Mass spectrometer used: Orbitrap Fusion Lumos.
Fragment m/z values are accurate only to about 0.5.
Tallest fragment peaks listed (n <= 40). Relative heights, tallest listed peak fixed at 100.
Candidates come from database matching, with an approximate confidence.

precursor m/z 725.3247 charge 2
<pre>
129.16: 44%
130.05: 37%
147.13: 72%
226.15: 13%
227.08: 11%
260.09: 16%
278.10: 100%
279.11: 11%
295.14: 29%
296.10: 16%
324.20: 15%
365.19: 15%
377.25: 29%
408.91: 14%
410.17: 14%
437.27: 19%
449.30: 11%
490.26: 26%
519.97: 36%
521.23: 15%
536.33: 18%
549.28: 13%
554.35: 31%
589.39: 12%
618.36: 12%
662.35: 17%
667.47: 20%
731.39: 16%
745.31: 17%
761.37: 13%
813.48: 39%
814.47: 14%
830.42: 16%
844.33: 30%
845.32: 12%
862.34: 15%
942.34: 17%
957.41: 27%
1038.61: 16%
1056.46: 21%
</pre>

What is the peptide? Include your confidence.
EDS(+79.97)PQSHVLVMK (0.99)

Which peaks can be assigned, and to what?
129.16 y1-H2O, 147.13 y1, 260.09 y2-H2O, 278.10 y2, 377.25 y3, 490.26 y4, 519.97 y9++, 554.35 y10-H3PO4++, 589.39 y5, 813.48 y7, 814.47 y7 isotope, 862.34 b8-H3PO4, 942.34 b8-H2O, 1038.61 y9, 1056.46 b9-NH3

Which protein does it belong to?
Sodium/potassium-transporting ATPase subunit alpha-2 (Atp1a2, Q6PIE5), residues 494 to 505.

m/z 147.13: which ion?
m/z 147.13, ion y1, the last residue (K), charge 1+.